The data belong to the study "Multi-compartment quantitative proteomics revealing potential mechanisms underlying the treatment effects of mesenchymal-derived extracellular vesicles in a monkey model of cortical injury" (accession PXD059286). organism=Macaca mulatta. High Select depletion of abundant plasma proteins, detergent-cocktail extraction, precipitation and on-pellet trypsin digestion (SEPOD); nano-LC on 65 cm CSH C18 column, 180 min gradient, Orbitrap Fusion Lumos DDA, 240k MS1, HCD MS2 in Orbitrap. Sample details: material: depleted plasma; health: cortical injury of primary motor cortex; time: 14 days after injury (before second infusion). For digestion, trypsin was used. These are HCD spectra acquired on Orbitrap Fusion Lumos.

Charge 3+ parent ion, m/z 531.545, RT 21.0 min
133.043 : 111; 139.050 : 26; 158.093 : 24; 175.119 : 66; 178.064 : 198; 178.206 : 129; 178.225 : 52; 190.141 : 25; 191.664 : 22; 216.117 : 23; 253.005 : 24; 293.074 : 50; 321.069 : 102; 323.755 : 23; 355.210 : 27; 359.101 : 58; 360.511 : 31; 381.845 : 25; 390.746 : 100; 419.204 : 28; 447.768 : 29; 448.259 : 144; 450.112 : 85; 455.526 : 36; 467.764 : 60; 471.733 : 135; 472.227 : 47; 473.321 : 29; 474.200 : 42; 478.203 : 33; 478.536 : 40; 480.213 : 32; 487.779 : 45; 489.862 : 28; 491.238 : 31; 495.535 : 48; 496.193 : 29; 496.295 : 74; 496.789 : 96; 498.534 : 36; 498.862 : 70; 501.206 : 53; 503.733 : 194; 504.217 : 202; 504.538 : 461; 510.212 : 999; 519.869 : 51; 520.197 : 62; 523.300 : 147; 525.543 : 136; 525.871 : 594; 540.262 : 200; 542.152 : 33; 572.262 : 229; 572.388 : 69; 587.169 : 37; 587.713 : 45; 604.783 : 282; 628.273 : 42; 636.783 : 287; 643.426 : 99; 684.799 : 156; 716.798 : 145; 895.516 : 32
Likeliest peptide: C[Carbamidomethyl]C[Carbamidomethyl]EHGMRENPM[Oxidation]R
P(correct): 0.95
Other possibilities: nothing close
Elemental formula: C59H97N23O21S4
Monoisotopic mass: 1591.6112 Da
Matched intensity: 59%
Bonds covered: 6 of 11
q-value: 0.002
Observed mass: 1591.613 Da
Annotated peaks: 133.04 [a1], 158.09 [y1-NH3], 175.12 [y1], 293.07 [a2], 321.07 [b2], 355.21 [y3-CH4SO], 381.85 [y9+++], 419.20 [y3], 450.11 [b3], 471.73 [y8-CH4SO++], 478.20 [y11+++], 478.54 [y11+++ M+1], 503.73 [y8++], 510.21 [prec-CH4SO+++], 525.54 [prec-H2O+++], 525.87 [prec-NH3+++], 540.26 [y9-CH4SO++], 572.26 [y9++], 587.17 [b4], 587.71 [b9++], 604.78 [y10-CH4SO++], 628.27 [y10-NH3++], 636.78 [y10++], 684.80 [y11-CH4SO++], 716.80 [y11++]